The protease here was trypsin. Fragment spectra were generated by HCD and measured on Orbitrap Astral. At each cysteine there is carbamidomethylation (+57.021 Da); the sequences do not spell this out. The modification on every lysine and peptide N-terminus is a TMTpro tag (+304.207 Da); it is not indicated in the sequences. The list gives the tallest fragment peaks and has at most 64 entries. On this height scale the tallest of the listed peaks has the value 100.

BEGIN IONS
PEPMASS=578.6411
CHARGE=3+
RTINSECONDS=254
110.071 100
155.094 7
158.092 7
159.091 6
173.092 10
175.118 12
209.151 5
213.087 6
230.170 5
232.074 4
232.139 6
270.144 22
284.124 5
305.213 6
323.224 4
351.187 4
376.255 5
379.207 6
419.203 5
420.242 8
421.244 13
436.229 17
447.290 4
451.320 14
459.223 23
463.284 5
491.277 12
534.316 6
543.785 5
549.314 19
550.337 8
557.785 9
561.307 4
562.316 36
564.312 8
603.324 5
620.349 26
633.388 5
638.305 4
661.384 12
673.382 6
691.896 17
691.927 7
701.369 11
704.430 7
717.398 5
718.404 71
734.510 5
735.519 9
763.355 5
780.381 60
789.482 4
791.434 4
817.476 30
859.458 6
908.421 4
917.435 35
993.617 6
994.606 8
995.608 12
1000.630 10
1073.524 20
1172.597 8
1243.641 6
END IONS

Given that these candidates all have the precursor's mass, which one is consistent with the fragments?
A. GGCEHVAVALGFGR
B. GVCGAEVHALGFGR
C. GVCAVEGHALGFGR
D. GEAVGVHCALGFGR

D (GEAVGVHCALGFGR). Matches among the b and y ions: 7 for A, 7 for B, 8 for C and 18 for D.

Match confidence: 0.99
Fragment assignments: H immonium = 110.071; b5 = 718.404; y7 = 780.381; b3 = 562.316; y8 = 917.435; b6 = 817.476; y6 = 620.349; y8++ = 459.223; y10 = 1073.524; y5 = 549.314; y4 = 436.229; b2 = 491.277; b4 = 661.384; y1 = 175.118; b8++ = 557.785; y11 = 1172.597; y1-NH3 = 158.092; y2 = 232.139; y12 = 1243.641; a3 = 534.316; tag ion = 305.213; y3 = 379.207; y7-NH3 = 763.355; a2 = 463.284; y6-NH3 = 603.324; a4 = 633.388; y4-NH3 = 419.203; a6 = 789.482; CA internal = 232.074